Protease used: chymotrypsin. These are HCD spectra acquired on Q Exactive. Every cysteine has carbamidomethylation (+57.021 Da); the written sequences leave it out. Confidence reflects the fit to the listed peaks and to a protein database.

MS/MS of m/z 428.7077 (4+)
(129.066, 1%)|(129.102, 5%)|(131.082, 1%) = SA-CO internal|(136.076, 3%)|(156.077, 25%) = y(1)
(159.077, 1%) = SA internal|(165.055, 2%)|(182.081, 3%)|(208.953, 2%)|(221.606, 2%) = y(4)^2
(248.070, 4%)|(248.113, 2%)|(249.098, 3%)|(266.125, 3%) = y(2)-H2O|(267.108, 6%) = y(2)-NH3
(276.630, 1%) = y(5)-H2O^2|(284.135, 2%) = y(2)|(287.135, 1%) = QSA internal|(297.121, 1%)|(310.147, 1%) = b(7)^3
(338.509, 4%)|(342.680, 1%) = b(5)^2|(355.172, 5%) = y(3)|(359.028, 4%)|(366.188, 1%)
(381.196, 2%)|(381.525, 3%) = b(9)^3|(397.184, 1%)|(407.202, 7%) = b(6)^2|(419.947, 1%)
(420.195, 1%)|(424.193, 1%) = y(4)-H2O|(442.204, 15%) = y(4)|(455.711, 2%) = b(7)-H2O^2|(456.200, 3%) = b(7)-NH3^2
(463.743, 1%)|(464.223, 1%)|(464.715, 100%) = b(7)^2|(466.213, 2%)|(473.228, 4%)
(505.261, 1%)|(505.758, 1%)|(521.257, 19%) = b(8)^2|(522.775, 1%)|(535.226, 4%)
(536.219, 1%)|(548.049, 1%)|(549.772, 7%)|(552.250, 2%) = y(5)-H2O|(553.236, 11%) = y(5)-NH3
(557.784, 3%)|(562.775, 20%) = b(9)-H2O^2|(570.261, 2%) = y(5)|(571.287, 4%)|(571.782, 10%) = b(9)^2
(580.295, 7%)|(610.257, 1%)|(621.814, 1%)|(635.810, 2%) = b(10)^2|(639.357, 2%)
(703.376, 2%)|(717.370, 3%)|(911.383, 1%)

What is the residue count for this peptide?
The peptide has 14 residues.

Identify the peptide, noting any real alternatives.
DRQQREDITQSAQH
Confidence: 0.99
Competing matches: -